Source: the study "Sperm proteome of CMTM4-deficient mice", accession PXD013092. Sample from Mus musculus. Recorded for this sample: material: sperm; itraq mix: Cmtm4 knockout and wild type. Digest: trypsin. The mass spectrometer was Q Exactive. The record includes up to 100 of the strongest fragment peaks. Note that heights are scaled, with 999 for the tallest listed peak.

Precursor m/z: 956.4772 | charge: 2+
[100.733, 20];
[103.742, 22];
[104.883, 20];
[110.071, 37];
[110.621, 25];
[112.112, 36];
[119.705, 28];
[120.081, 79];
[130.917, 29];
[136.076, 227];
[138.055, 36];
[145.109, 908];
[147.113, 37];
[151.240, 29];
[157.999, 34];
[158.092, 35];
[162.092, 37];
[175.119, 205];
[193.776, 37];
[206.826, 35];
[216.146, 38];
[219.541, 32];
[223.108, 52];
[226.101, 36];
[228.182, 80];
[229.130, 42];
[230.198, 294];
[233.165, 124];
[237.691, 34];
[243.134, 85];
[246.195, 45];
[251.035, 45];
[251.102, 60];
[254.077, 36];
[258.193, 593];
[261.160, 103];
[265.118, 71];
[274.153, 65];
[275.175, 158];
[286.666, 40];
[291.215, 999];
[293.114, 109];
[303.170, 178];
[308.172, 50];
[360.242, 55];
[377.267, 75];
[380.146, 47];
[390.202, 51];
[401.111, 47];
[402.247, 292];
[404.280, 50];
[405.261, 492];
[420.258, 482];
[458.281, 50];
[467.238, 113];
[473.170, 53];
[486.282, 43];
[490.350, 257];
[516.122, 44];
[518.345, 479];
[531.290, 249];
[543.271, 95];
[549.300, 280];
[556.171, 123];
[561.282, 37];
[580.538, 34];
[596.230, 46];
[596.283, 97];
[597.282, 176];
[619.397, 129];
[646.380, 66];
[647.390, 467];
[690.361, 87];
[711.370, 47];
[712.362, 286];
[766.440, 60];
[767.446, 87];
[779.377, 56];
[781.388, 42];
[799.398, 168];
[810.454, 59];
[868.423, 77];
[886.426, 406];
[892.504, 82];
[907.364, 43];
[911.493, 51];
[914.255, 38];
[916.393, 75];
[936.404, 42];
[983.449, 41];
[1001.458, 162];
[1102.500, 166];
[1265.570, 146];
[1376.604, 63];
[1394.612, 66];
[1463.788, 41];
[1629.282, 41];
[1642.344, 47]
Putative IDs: {"(itraq4)-LFLEYTDSSYEEK(itraq4)": 0.99}
Modifications: an iTRAQ 4-plex tag on the N-terminus and an iTRAQ 4-plex tag on K13
Cleavages seen: 12 of 12
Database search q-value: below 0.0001
From protein: Glutathione S-transferase Mu 7 (Gstm7, Q80W21)
Protein positions: 19-31
Taxon: Mus musculus
Marked peaks:
* 120.081 = imm(F)
* 136.076 = imm(Y)
* 145.109 = intact tag
* 223.108 = int SY-CO
* 230.198 = a1
* 233.165 = int FL-CO
* 243.134 = int LE
* 251.102 = int SY
* 258.193 = b1
* 261.160 = int FL
* 265.118 = int YT
* 291.215 = y1
* 293.114 = int EY
* 377.267 = a2
* 380.146 = int YTD
* 390.202 = int FLE
* 402.247 = y2-H2O
* 405.261 = b2
* 420.258 = y2
* 490.350 = a3
* 518.345 = b3
* 531.290 = y3-H2O
* 549.300 = y3
* 619.397 = a4
* 647.390 = b4
* 712.362 = y4
* 781.388 = y5-H2O
* 799.398 = y5
* 810.454 = b5
* 868.423 = y6-H2O
* 886.426 = y6
* 911.493 = b6
* 983.449 = y7-H2O
* 1001.458 = y7
* 1102.500 = y8
* 1265.570 = y9
* 1376.604 = y10-H2O
* 1394.612 = y10